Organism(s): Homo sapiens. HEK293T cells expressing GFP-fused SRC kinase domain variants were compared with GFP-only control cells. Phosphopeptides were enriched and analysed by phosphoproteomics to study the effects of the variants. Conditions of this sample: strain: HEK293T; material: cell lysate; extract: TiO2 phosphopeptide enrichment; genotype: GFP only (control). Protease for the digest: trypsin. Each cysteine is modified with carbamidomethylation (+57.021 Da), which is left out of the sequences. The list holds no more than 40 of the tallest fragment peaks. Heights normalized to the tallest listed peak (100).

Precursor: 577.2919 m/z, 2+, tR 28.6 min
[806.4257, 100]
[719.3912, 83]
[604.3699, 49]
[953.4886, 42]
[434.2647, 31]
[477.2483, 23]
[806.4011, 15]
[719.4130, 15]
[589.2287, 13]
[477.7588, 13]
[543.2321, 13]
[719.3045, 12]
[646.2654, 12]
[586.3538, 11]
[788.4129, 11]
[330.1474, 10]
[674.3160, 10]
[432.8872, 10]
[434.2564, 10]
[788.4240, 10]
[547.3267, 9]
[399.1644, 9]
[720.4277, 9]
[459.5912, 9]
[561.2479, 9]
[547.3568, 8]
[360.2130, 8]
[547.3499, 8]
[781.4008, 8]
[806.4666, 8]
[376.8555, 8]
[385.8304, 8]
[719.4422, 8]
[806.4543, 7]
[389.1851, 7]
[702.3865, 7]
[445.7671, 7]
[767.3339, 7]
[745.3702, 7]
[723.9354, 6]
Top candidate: EAFSDGITSVK - 99%
Modifications: none; Monoisotopic mass: 1152.5663 Da; Precursor error: +2.6 ppm; Matched intensity: 59%; Protein's organism: Homo sapiens
Labelled peaks: 330.1474 b(3)-18 | 434.2647 y(4) | 477.2483 y(9)(2+) | 547.3499 y(5) | 586.3538 y(6)-18 | 589.2287 b(6)-18 | 604.3699 y(6) | 719.3912 y(7) | 788.4129 y(8)-18 | 806.4257 y(8) | 953.4886 y(9)